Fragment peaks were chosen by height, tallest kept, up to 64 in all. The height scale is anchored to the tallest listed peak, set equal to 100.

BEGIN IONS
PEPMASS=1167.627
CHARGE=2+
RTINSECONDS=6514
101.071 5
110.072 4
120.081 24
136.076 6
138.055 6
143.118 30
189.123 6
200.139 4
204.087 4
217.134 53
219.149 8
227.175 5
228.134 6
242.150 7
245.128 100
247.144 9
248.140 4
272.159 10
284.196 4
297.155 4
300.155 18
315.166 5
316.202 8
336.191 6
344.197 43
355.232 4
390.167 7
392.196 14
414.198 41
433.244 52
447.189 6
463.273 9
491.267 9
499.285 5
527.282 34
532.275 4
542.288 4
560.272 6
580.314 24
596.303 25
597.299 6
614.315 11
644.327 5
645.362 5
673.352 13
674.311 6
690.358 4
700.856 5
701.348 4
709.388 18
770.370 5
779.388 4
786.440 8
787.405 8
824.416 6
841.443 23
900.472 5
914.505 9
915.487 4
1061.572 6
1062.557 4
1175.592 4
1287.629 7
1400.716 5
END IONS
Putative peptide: [Carbamidomethyl]-LENLSLNPYEGLLLQFPFVA 75%
Precursor neutral mass: 2333.239 Da
Fragment ions:
ion	m/z
imm Q	101.07
imm F	120.08
imm Y	136.08
a_1+	143.12
y_2+	189.12
int. NL-CO	200.14
int. FP-CO	217.13
int. FV-CO	219.15
int. LL	227.18
int. NL	228.13
int. LQ	242.15
int. FP	245.13
int. FV	247.14
a_2+	272.16
int. GLL	284.20
int. NLS-H2O	297.16
b_2+	300.16
int. NLS	315.17
y_3+	336.19
int. PFV	344.20
int. LLQ	355.23
int. PYE	390.17
int. FPF	392.20
b_3+	414.20
y_4+	433.24
int. PYEG	447.19
int. FPFV	491.27
a_4+	499.29
b_4+	527.28
int. PYEGL	560.27
y_5+	580.31
b_5-H2O+	596.30
b_5+	614.32
int. PYEGLL	673.35
b_6-H2O+	709.39
b_7-NH3+	824.42
b_7+	841.44
b_11+	1287.63
b_12+	1400.72

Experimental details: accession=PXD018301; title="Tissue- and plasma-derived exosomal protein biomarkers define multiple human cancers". The study's record names Homo sapiens and Mus musculus. The sample: strain: 4T1 (breast cancer cell line); material: exosomes from cell culture supernatant; extract: sequential ultracentrifugation, tryptic digest. Proteolysis was carried out with trypsin. The spectra were recorded with HCD fragmentation.